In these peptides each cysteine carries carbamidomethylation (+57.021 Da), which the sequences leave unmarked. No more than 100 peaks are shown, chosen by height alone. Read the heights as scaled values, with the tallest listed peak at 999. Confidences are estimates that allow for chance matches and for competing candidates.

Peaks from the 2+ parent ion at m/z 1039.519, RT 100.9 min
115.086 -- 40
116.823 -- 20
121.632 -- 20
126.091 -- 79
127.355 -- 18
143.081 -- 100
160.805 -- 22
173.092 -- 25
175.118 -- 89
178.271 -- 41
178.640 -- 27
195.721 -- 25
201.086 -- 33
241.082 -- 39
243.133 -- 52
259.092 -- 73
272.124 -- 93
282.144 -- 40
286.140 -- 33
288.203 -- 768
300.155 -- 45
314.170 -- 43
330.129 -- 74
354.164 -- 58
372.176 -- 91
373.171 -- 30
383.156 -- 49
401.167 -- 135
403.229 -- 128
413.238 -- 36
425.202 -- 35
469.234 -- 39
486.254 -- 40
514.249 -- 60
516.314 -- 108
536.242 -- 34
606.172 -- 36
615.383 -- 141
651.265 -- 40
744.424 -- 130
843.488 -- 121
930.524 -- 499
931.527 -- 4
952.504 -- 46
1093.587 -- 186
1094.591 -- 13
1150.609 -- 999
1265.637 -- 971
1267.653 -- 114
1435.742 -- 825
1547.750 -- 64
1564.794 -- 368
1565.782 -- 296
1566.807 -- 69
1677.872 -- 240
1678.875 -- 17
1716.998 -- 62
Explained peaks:
ion	m/z
a(2)+	115.09
K(ac)-NH3 immonium	126.09
b(2)+	143.08
internal-AE-CO	173.09
y(1)+	175.12
internal-AE	201.09
internal-EE-H2O	241.08
internal-EL	243.13
internal-EE	259.09
b(3)+	272.12
internal-EK[Acetyl]-H2O	282.14
internal-K[Acetyl]D	286.14
y(2)+	288.20
internal-EK[Acetyl]	300.16
internal-AEE	330.13
internal-EEL-H2O	354.16
internal-EEL	372.18
a(4)+	373.17
b(4)-H2O+	383.16
b(4)+	401.17
y(3)+	403.23
internal-LEK[Acetyl]	413.24
a(5)+	486.25
b(5)+	514.25
y(4)+	516.31
y(5)+	615.38
y(6)+	744.42
y(7)+	843.49
y(8)+	930.52
y(8)+ isotope	931.53
y(9)+	1093.59
y(9)+ isotope	1094.59
y(10)+	1150.61
y(11)+	1265.64
y(12)+	1435.74
y(13)-NH3+	1547.75
y(13)+	1564.79
y(14)+	1677.87
y(14)+ isotope	1678.88
Suggested sequence: AAEELEK[Acetyl]DGYSVEVIDLR (90%)
Chemical formula: C90H144N22O34 | Theoretical neutral mass: 2077.0215 Da | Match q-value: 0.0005 | Stretches of unproven order: none

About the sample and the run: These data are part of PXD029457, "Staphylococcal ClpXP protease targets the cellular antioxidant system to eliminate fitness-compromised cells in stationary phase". The analysed material came from Staphylococcus aureus. Proteins were proteolysed with trypsin. The mass spectrometer used for acquisition was Orbitrap Fusion Lumos.